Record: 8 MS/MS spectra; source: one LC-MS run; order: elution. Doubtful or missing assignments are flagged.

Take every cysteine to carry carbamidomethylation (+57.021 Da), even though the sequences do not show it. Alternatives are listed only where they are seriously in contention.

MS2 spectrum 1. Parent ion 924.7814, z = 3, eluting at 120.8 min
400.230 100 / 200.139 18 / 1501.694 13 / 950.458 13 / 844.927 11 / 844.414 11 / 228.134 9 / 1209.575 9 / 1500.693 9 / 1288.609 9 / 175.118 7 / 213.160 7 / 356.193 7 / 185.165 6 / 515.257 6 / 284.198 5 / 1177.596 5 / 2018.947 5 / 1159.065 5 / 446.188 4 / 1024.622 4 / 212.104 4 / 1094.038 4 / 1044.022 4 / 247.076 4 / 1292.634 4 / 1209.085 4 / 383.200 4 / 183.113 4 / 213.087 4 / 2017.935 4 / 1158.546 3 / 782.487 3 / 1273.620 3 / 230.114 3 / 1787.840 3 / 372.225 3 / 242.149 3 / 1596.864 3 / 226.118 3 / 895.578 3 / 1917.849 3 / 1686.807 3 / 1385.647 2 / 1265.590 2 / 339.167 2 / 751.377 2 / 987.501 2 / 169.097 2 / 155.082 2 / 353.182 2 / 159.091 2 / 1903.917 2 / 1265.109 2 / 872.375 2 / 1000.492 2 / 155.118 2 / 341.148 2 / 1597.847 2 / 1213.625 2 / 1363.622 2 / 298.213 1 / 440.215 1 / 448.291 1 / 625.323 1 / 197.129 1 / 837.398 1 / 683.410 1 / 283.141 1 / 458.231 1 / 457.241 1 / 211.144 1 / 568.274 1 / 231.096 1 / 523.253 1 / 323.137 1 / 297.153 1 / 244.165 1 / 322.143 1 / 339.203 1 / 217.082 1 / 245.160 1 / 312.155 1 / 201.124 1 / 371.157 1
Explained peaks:
175.118 → y1
400.230 → y4
515.257 → y5
987.501 → y9
751.377 → y14^2+
844.414 → y15^2+
950.458 → y17^2+
1094.038 → y20^2+
1158.546 → y21^2+
1209.085 → y22^2+
228.134 → b2
356.193 → b3
457.241 → b4
383.200 → y4-NH3
339.167 → b3-NH3
440.215 → b4-NH3
568.274 → b5-H2O
200.139 → a2
155.082 → int. GP
197.129 → int. VP
211.144 → int. PL
212.104 → int. QT-H2O
213.087 → int. PD
226.118 → int. PGA
230.114 → int. QT
231.096 → int. TE
242.149 → int. LQ
312.155 → int. VPD
341.148 → int. DPGA
159.091 → immonium W
Peptide: NLQTETSVPDWGPFGRPLFDDPGAR, probability 0.90
Calculated monoisotopic mass: 2771.3303 Da
Intensity explained: 56%
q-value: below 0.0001
Protein match: Phosphatase, Ppx/GppA family (SPO1117, Q5LUD7)
Location: 2-26
Organism: Ruegeria pomeroyi

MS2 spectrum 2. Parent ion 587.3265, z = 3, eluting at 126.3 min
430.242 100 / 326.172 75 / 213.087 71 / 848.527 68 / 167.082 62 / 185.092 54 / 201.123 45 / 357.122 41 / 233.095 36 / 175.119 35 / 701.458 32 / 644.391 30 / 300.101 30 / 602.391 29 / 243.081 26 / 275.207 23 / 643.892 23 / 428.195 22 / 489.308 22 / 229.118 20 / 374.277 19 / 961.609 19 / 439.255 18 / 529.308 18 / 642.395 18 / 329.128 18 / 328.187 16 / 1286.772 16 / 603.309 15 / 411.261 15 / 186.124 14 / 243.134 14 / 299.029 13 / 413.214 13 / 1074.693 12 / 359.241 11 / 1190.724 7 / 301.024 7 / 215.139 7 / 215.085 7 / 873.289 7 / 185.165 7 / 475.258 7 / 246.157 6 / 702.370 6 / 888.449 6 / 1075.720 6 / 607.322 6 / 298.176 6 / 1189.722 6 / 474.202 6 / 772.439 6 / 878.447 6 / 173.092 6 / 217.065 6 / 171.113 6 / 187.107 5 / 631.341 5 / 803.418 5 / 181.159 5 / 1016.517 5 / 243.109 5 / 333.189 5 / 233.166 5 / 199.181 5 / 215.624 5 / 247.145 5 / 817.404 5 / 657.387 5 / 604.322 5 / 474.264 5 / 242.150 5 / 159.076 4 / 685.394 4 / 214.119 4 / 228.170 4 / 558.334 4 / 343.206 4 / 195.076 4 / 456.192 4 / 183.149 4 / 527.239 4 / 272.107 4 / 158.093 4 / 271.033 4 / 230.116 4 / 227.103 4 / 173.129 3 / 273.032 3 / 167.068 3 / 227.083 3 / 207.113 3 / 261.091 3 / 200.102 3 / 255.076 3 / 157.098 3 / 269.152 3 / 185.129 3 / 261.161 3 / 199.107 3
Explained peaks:
275.207 → y2
374.277 → y3
489.308 → y4
602.391 → y5
701.458 → y6
848.527 → y7
961.609 → y8
1074.693 → y9
1189.722 → y10
1286.772 → y11
643.892 → y11^2+
261.091 → b2
474.202 → b5
243.081 → b2-H2O
300.101 → b3-H2O
357.122 → b4-H2O
456.192 → b5-H2O
233.095 → a2
214.119 → int. GGV
326.172 → int. PDL
328.187 → int. VID
439.255 → int. PDLL
475.258 → int. FVID
685.394 → int. PDLLFV
644.391 → y11^2+ isotope
1190.724 → y10 isotope
Peptide: EMGGVPDLLFVIDVKK, probability 0.99
Calculated monoisotopic mass: 1758.9590 Da
Intensity explained: 41%
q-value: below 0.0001
Protein match: Small ribosomal subunit protein uS2 (rpsB, Q5LRZ4)
Location: 154-169
Organism: Ruegeria pomeroyi

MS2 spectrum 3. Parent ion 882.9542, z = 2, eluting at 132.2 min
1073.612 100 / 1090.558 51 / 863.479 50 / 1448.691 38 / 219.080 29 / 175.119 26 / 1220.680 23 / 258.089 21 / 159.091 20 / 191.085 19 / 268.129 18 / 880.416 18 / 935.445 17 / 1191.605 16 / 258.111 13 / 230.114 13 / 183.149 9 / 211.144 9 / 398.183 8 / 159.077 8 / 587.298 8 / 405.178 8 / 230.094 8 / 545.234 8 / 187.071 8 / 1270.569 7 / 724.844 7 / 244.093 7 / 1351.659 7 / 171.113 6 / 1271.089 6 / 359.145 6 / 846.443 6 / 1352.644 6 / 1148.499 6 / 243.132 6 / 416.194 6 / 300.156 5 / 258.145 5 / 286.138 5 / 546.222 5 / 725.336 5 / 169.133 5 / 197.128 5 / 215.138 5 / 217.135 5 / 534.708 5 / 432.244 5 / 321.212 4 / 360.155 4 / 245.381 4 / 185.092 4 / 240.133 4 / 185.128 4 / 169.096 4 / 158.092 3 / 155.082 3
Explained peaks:
175.119 → y1
863.479 → y7
432.244 → y7^2+
1073.612 → y9
1220.680 → y10
416.194 → b3
545.234 → b4
158.092 → y1-NH3
846.443 → y7-NH3
398.183 → b3-H2O
405.178 → int. QEF
159.091 → immonium W
Peptide: WTQEFPLPPFALYR, probability 0.90
Calculated monoisotopic mass: 1763.9035 Da
Intensity explained: 37%
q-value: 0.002
Protein match: Anthranilate synthase component 1 (trpE, Q5LRI2)
Location: 258-271
Organism: Ruegeria pomeroyi

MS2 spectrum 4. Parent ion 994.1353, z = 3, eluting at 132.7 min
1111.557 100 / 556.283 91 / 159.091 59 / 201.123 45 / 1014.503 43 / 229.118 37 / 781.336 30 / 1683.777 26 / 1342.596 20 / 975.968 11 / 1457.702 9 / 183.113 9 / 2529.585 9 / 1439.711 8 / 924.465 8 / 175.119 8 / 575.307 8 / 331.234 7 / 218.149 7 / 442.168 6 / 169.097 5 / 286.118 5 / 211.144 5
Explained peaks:
218.149 → y2
331.234 → y3
575.307 → y5
1014.503 → y9
1111.557 → y10
556.283 → y10^2+
229.118 → b2
924.465 → b9
1439.711 → b14
1683.777 → b16
201.123 → a2
159.091 → immonium W
Peptide: EVLSGMGLHLGMDVEDWPPDNIEDLAK, probability 0.90
Calculated monoisotopic mass: 2979.3994 Da
Intensity explained: 79%
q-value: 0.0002
Protein match: DNA-directed RNA polymerase subunit alpha (rpoA, Q5LW32)
Location: 306-332
Organism: Ruegeria pomeroyi

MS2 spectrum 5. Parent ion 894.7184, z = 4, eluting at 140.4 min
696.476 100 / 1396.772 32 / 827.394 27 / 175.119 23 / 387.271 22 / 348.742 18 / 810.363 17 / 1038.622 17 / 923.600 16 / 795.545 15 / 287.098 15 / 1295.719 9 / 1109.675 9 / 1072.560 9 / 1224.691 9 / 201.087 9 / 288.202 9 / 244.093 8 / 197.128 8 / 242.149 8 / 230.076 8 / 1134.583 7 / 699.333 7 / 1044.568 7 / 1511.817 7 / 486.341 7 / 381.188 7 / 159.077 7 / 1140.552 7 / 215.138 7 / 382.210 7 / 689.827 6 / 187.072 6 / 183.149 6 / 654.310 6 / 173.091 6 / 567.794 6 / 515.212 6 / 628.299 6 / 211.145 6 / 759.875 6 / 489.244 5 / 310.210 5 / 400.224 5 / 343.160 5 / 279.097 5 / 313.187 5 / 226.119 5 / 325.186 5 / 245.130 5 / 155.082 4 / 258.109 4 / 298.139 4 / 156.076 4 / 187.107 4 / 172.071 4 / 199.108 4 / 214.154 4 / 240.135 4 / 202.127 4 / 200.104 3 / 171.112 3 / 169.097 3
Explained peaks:
175.119 → y1
288.202 → y2
387.271 → y3
486.341 → y4
696.476 → y6
348.742 → y6^2+
795.545 → y7
923.600 → y8
1038.622 → y9
1109.675 → y10
1224.691 → y11
1295.719 → y12
1396.772 → y13
230.076 → b2
287.098 → b3
515.212 → b5
628.299 → b6
699.333 → b7
827.394 → b9
810.363 → b9-NH3
155.082 → int. PG
159.077 → int. SA
169.097 → int. AP
171.112 → int. GI
173.091 → int. TA
183.149 → int. PI-CO
187.072 → int. AD
187.107 → int. VS
197.128 → int. VP
200.104 → int. AGA
201.087 → int. AE
211.145 → int. PI
215.138 → int. IT
226.119 → int. GAP
242.149 → int. IAG
244.093 → int. DQ
258.109 → int. EAG
310.210 → int. VPI
313.187 → int. IAGA
325.186 → int. QVP
343.160 → int. DQV
Peptide: NDGIDIAGAPGSAVSAAEAGTVAAITADADQVPIVVIR, probability 0.90
Calculated monoisotopic mass: 3574.8479 Da
Intensity explained: 80%
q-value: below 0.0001
Protein match: LysM domain/M23/M37 peptidase (SPO2686, Q5LQ10)
Location: 301-338
Organism: Ruegeria pomeroyi

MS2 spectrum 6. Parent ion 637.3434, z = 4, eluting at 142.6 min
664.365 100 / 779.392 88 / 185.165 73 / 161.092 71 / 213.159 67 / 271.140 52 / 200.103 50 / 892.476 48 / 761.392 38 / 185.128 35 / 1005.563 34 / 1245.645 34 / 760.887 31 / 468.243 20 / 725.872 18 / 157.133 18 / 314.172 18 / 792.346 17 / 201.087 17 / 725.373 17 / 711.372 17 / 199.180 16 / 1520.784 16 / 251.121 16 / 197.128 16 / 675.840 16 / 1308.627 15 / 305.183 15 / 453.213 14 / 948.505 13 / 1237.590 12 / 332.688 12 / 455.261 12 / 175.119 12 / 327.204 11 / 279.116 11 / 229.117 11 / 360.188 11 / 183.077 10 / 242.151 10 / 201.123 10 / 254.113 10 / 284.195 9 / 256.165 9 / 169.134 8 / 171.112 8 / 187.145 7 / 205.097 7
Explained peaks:
161.092 → y2
213.159 → b2
284.195 → b3
948.505 → b9
1245.645 → b12
725.373 → b14^2+
1520.784 → b15
760.887 → b15^2+
256.165 → y3-H2O
327.204 → y4-H2O
185.165 → a2
242.151 → int. GAI
271.140 → int. AQA
725.872 → b14^2+ isotope
761.392 → b15^2+ isotope
Peptide: VLADLAVHEPEAFGAIVAQAQAALAA, probability 0.90
Calculated monoisotopic mass: 2545.3540 Da
Intensity explained: 40%
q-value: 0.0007
Protein match: Large ribosomal subunit protein bL20 (rplT, Q5LMG5)
Location: 96-121
Organism: Ruegeria pomeroyi
Probable second peptide in the scan: MFAELEAILLDPVYSAK (3+, m/z 637.34): b2 279.116, y3 305.183, y4 468.243, y6 664.365, y7 779.392, y8 892.476, y9 1005.563

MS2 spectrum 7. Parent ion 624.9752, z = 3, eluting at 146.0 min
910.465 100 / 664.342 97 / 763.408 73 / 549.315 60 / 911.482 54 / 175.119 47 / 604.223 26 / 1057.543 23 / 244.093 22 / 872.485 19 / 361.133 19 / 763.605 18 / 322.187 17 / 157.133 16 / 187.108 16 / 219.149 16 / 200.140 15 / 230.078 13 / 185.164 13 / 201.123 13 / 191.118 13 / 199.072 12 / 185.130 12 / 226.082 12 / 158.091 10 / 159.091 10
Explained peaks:
175.119 → y1
322.187 → y2
549.315 → y4
664.342 → y5
763.408 → y6
1057.543 → y8
244.093 → b2
604.223 → b6
158.091 → y1-NH3
226.082 → b2-H2O
230.078 → int. DN
361.133 → int. SGTD
Peptide: DQSGTDVLFFVDNIFR, probability 0.99
Calculated monoisotopic mass: 1871.9054 Da
Intensity explained: 56%
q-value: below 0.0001
Protein match: ATP synthase subunit beta (atpD, Q5LNP1)
Location: 241-256
Organism: Ruegeria pomeroyi

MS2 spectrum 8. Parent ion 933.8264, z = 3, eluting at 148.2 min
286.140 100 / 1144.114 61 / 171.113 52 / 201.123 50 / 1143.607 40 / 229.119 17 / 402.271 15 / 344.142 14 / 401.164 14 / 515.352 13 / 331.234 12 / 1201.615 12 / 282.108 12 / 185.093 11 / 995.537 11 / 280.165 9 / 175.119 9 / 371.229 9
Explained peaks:
331.234 → y3
402.271 → y4
515.352 → y5
1143.607 → y21^2+
171.113 → b2
286.140 → b3
185.093 → int. PS
201.123 → int. SI
229.119 → int. LD
344.142 → int. DID
1144.114 → y21^2+ isotope
Peptide: GLDIDPSIFNGDDKEVVEDLILAAIK, probability 0.60

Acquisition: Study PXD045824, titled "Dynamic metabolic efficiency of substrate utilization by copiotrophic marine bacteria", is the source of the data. Species in the dataset: Alteromonas macleodii and Ruegeria pomeroyi DSS-3. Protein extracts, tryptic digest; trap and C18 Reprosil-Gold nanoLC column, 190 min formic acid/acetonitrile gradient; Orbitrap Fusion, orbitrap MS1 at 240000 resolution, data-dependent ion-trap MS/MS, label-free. Recorded for this sample: strain: DSS-3; material: cells; medium: acetate. The protease used was trypsin. Instrument | Orbitrap Fusion.